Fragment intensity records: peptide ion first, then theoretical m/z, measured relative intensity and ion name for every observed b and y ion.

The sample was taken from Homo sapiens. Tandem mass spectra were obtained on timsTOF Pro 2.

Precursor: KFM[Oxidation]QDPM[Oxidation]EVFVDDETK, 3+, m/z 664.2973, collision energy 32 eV
276.136 496 b4(2+)
427.201 248 y7(2+)
455.694 627 b7(2+)
492.230 392 y4
607.257 292 y5
663.300 591 y11(2+)
666.292 999 b5
706.325 420 y6
763.344 523 b6
853.394 352 y7
910.380 124 b7
952.462 356 y8

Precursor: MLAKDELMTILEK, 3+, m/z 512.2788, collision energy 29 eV
502.324 504 y4
559.291 887 b5
603.371 430 y5
688.333 868 b6
702.394 821 y12(2+)
734.412 999 y6

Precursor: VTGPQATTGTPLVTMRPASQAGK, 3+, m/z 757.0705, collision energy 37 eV
275.171 221 y3
355.198 152 b4
473.250 201 y9(2+)
483.256 280 b5
490.262 257 y5
523.774 285 y10(2+)
554.293 679 b6
561.299 168 y6
573.308 92 y11(2+)
655.341 401 b7
658.352 238 y7
678.377 653 y13(2+)
728.901 171 y14(2+)
756.389 184 b8
757.411 999 y15(2+)
806.430 120 b16(2+)
807.935 619 y16(2+)
813.410 143 b9
814.453 125 y8
858.459 708 y17(2+)
893.978 717 y18(2+)
914.458 76 b10
933.991 155 b19(2+)
945.493 126 y9
958.007 220 y19(2+)
1006.533 193 y20(2+)
1011.511 104 b11
1033.539 143 b21(2+)
1035.044 269 y21(2+)
1046.541 123 y10
1062.049 178 b22(2+)
1124.595 42 b12
1145.609 106 y11
1258.694 76 y12
1355.746 131 y13
1456.794 165 y14
1513.816 65 y15

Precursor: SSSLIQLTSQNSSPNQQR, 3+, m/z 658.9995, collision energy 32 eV
321.670 999 y5(2+)
545.279 416 y4
616.330 347 b6
642.332 475 y5
729.364 538 y6
1145.529 357 y10

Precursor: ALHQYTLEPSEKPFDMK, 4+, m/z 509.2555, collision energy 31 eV
278.153 414 y2
322.187 257 b3
383.202 471 y6(2+)
393.180 428 y3
450.246 365 b4
491.239 608 y8(2+)
539.766 999 y9(2+)
540.249 325 y4
570.788 422 b10(2+)
613.309 208 b5
637.301 582 y5
714.357 574 b6
765.396 865 y6
827.441 208 b7
894.439 257 y7
956.484 405 b8
981.471 263 y8

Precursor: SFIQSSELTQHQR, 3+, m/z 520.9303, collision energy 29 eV
235.108 433 b2
348.192 262 b3
440.236 273 y3
499.754 256 y8(2+)
543.270 847 y9(2+)
568.295 999 y4
607.300 391 y10(2+)
663.842 667 y11(2+)
669.343 523 y5
782.427 588 y6
911.469 234 y7
998.501 386 y8
1085.533 419 y9
1213.592 197 y10

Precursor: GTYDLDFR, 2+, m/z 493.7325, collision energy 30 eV
322.187 318 y2
437.214 304 y3
550.251 151 b5
550.298 670 y4
665.278 190 b6
665.325 999 y5
828.389 805 y6
929.436 93 y7

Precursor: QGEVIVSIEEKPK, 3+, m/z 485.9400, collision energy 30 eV
244.166 633 y2
315.130 897 b3
372.261 606 y3
414.198 417 b4
415.735 684 y7(2+)
465.269 700 y8(2+)
501.303 208 y4
521.811 437 y9(2+)
527.282 519 b5
571.345 488 y10(2+)
630.346 763 y5
664.377 503 y12(2+)
743.430 661 y6
830.462 999 y7
929.530 519 y8
1042.614 358 y9

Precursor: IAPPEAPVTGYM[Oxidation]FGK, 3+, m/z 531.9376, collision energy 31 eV
351.203 354 y3
410.189 999 y7(2+)
498.238 368 y4
508.277 282 b5
579.314 924 b6
661.301 263 y5
676.366 210 b7
705.342 311 y13(2+)
718.323 392 y6
819.371 741 y7
918.439 145 y8
933.504 207 b10
1086.529 27 y10

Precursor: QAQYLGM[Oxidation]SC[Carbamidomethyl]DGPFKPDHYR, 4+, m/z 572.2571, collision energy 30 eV
200.103 473 b2
328.162 311 b3
338.182 180 y2
408.212 661 y6(2+)
475.241 981 y3
491.225 451 b4
530.272 464 y8(2+)
558.783 609 y9(2+)
590.268 197 y4
604.309 302 b5
616.296 500 y10(2+)
661.330 359 b6
687.321 626 y5
696.312 999 y11(2+)
739.828 614 y12(2+)
808.366 298 b7
813.345 570 y13(2+)
815.416 302 y6
841.856 670 y14(2+)
1059.537 364 y8
1116.558 609 y9